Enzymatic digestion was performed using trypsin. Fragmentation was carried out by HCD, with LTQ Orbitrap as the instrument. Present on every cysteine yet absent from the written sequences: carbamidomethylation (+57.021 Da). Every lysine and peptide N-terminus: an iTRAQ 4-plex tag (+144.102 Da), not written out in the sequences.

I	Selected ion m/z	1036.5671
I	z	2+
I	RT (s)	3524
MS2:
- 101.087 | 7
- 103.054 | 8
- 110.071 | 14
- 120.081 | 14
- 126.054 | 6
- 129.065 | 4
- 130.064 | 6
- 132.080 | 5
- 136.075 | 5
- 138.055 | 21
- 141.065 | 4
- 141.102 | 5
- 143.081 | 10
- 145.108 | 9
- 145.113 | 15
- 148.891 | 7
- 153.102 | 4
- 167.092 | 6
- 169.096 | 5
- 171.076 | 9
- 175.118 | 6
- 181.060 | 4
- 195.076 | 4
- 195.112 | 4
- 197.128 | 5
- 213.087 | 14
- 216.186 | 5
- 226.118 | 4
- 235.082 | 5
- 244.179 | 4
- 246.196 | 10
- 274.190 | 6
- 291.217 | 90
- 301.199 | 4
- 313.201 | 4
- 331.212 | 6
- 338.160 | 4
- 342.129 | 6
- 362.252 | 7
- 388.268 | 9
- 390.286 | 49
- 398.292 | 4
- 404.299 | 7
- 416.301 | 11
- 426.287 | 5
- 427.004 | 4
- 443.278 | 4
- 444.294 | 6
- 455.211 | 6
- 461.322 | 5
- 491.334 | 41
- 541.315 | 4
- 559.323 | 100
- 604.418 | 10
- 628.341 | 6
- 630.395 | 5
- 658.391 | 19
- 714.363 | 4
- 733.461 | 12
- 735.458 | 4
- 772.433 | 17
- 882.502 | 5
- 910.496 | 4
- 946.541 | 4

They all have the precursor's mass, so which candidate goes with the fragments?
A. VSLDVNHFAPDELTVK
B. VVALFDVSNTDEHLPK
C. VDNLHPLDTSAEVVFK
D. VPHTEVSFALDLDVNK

The answer is A, VSLDVNHFAPDELTVK. Matched b and y ions: 11 for A, 3 for B, 2 for C and 2 for D.

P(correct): 0.99
Fragment ions: 110.071 (H immonium) | 120.081 (F immonium) | 141.102 (internal AP-CO) | 169.096 (internal AP) | 213.087 (internal PD) | 216.186 (a1) | 244.179 (b1) | 274.190 (y1-NH3) | 291.217 (y1) | 313.201 (b2-H2O) | 331.212 (b2) | 342.129 (internal PDE) | 390.286 (y2) | 416.301 (a3) | 426.287 (b3-H2O) | 444.294 (b3) | 491.334 (y3) | 541.315 (b4-H2O) | 559.323 (b4) | 604.418 (y4) | 630.395 (a5) | 658.391 (b5) | 733.461 (y5) | 772.433 (b6)